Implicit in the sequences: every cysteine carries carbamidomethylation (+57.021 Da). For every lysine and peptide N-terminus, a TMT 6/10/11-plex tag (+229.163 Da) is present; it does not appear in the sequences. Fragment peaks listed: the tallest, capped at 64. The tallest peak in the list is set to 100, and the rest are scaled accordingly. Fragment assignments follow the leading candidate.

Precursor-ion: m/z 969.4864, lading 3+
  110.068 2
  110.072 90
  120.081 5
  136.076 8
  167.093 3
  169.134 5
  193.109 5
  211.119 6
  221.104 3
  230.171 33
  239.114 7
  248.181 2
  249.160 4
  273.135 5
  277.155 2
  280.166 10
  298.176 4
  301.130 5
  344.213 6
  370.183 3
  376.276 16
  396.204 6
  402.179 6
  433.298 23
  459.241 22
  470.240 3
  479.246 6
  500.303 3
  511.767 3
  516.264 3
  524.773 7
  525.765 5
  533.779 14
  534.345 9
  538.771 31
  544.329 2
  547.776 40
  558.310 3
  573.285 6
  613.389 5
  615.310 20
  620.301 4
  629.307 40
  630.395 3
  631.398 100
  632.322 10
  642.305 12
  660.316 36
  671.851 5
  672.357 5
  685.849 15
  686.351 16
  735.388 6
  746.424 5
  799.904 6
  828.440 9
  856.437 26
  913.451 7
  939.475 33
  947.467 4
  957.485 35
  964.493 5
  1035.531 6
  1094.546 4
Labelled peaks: 376.276 [y1], 433.298 [y2], 534.345 [y3], 631.398 [y4], 746.424 [y5], 964.493 [y6], 1035.531 [y7], 344.213 [b1], 459.241 [b2], 516.264 [b3], 573.285 [b4], 660.316 [b5], 856.437 [b7], 957.485 [b8], 1094.546 [b9], 547.776 [b9++], 629.307 [b10++], 685.849 [b11++], 735.388 [b12++], 799.904 [b13++], 613.389 [y4-H2O], 947.467 [y6-NH3], 642.305 [b5-H2O], 939.475 [b8-H2O], 538.771 [b9-H2O++], 620.301 [b10-H2O++], 632.322 [a5], 828.440 [a7], 211.119 [int TH-CO], 221.104 [int TH-H2O], 239.114 [int TH], 249.160 [int YI-CO], 273.135 [int HY-CO], 277.155 [int YI], 280.166 [int PVT-H2O], 298.176 [int PVT], 301.130 [int HY], 402.179 [int THY], 110.072 [imm. H], 136.076 [imm. Y], 230.171 [intact tag], 686.351 [b11++ isotope]
Candidate peptides:
* NDGGSPVTHYIVECLAW[Dioxidation]DPTGK (confidence 0.90)
PTMs: dioxidation on W17
Precursor mass error: +1.8 ppm
Explained intensity: 86%
Bond coverage: 19 of 21
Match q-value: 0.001
Source protein: Titin (Ttn, A2ASS6)
Organism: Mus musculus
Neutral mass: 2905.437 Da
Residues whose order the peaks leave open: P6-V7, C14-L15

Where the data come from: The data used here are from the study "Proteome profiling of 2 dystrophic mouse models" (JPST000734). The specimen is from Mus musculus. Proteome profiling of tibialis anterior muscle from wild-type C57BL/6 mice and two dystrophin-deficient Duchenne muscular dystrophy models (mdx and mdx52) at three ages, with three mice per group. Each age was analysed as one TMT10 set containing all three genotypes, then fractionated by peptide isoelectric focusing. Sample details: strain: C57BL/6 background; material: tibialis anterior muscle; health: mixed: healthy and Duchenne muscular dystrophy models; time: 80 weeks of age; multiplexed genotypes: wild type, mdx, mdx52 (3 mice each); fraction: IEF fraction 45. Digest: trypsin. For these measurements the instrument was Q Exactive and fragmentation was done by HCD.